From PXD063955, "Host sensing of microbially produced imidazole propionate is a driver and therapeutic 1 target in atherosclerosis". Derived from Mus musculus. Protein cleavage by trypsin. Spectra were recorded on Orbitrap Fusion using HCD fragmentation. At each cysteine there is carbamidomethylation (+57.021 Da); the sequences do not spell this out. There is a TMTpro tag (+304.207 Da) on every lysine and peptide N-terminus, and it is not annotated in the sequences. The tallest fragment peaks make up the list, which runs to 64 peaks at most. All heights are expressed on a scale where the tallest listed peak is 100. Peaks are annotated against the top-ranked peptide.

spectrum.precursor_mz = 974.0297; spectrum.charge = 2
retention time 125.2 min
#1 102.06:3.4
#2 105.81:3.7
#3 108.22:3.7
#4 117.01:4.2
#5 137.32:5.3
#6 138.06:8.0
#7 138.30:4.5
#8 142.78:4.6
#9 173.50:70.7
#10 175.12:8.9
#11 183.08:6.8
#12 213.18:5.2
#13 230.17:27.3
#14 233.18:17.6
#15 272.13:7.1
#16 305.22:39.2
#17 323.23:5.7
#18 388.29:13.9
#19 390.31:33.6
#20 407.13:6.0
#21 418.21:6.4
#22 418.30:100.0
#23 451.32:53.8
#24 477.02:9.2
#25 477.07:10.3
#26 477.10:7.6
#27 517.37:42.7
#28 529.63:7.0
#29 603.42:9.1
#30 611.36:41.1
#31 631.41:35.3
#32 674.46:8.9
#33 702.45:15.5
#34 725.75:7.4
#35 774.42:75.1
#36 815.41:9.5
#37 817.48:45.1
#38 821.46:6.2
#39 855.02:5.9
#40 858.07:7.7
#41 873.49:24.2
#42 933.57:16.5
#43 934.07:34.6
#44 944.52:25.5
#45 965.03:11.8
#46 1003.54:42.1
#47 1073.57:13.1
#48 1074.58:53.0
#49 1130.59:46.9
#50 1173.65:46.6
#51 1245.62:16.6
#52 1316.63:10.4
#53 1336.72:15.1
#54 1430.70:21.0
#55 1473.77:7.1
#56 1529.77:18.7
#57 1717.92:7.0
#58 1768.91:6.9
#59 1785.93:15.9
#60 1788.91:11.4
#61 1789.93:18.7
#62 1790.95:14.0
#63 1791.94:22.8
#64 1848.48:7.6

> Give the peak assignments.
| m/z | ion |
|---|---|
| 451.32 | y(1) +K |
| 611.36 | y(2) +C |
| 774.42 | y(3) +Y |
| 873.49 | y(4) +V |
| 944.52 | y(5) +A |
| 1073.57 | y(6) +E |
| 1130.59 | y(7) +G |
| 1245.62 | y(8) +D |
| 1430.70 | y(10) +NA |
| 1529.77 | y(11) +V |
| 418.30 | b(1) +L |
| 517.37 | b(2) +V |
| 631.41 | b(3) +N |
| 702.45 | b(4) +A |
| 817.48 | b(5) +D |
| 1003.54 | b(7) +GE |
| 1074.58 | b(8) +A |
| 1173.65 | b(9) +V |
| 1336.72 | b(10) +Y |
| 390.31 | a(1) |
| 603.42 | a(3) |
| 674.46 | a(4) |
| 965.03 | p-H2O²⁺ |
| 102.06 | imm. E |
| 305.22 | intact tag |

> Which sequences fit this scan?
1. LVNADGEAVYCK: 99%

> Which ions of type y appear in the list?
y1, y2, y3, y4, y5, y6, y7, y8, y10 and y11.

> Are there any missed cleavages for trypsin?
No missed cleavages.

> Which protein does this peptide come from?
Catalase (Cat, P24270), residues 222 to 233.